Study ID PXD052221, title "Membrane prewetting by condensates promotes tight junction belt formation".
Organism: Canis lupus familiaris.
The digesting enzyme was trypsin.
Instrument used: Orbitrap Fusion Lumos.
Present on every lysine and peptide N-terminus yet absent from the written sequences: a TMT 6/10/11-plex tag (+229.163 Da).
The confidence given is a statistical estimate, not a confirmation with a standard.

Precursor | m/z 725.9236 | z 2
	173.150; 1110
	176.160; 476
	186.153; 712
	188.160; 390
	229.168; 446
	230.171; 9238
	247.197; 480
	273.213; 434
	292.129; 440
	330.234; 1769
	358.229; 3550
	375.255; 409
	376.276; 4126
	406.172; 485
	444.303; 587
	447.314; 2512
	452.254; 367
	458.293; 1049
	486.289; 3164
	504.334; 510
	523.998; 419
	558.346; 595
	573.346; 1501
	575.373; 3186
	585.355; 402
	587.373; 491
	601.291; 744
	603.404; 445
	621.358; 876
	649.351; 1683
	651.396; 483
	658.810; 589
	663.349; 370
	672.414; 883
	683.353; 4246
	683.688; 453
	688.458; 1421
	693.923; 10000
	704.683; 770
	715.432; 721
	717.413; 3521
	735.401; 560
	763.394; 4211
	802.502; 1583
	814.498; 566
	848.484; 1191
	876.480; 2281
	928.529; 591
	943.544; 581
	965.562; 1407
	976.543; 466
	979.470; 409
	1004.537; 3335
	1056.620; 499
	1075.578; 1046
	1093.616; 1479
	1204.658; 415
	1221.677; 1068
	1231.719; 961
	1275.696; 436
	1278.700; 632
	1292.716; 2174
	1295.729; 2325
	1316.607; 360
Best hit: QQYNIQAK (confident)
PTMs: only the fixed ones; Molecular formula: C59[13C]8H109N15[15N]2O18; Monoisotopic mass: 1449.8346 Da; Matched intensity: 58%; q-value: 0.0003; Protein match: Pleckstrin homology and RhoGEF domain containing G3 (PLEKHG3, A0A8P0T076); Location: 390-397; Taxon: Canis lupus; Precursor neutral mass: 1449.833 Da
Fragment annotation: tag ion at 230.17; internal QY at 292.13; a1 at 330.23; b1 at 358.23; y1 at 376.28; internal QYN at 406.17; y2 at 447.31; a2 at 458.29; b2 at 486.29; y3-NH3 at 558.35; y3 at 575.37; a3 at 621.36; b3 at 649.35; y4 at 688.46; precursor-NH3²⁺ at 717.41; a4 at 735.40; b4 at 763.39; y5 at 802.50; a5 at 848.48; b5 at 876.48; y6 at 965.56; a6 at 976.54; b6 at 1004.54; b7 at 1075.58; y7 at 1093.62